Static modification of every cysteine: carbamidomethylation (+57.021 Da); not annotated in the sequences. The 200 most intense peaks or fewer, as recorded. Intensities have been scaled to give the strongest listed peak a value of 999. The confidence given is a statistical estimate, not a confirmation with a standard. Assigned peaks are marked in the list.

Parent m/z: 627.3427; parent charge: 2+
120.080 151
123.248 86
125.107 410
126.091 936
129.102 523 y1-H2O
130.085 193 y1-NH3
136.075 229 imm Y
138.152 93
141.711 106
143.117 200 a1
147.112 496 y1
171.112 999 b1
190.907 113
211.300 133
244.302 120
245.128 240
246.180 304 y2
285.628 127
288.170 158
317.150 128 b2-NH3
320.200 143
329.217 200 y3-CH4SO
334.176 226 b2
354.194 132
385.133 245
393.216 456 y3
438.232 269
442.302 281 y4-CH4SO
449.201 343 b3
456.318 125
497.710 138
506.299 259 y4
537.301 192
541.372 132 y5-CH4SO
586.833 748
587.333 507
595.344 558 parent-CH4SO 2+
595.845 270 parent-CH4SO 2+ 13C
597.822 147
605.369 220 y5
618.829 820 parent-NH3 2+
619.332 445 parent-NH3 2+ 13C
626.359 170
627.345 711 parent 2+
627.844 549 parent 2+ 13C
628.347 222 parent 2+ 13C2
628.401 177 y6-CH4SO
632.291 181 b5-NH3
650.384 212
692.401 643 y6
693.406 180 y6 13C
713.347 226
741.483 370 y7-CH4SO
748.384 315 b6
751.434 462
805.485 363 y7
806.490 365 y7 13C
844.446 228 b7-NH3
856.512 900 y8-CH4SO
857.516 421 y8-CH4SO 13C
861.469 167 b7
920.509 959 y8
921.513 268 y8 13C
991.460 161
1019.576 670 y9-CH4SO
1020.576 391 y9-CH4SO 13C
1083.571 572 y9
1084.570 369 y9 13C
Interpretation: [+42.0106]-KYDLSVIM[+15.9949]VK, 0.90
Chemical formula: C57H96N12O17S
Error: -2.3 ppm
Intensity explained: 71%
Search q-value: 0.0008
Source protein: Lipid A biosynthesis acyltransferase (Fjoh_4503, A5FBC6)
Protein positions: 222-231
Organism: Flavobacterium johnsoniae
Observed mass: 1252.671 Da
Residues the ladder does not order: none

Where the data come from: The sample analysed here came from Flavobacterium johnsoniae UW101. Recorded for this sample: strain: UW101; extract: SDS-PAGE gel bands, trypsin digest. The protease here was trypsin. Data acquired on Orbitrap Fusion Lumos.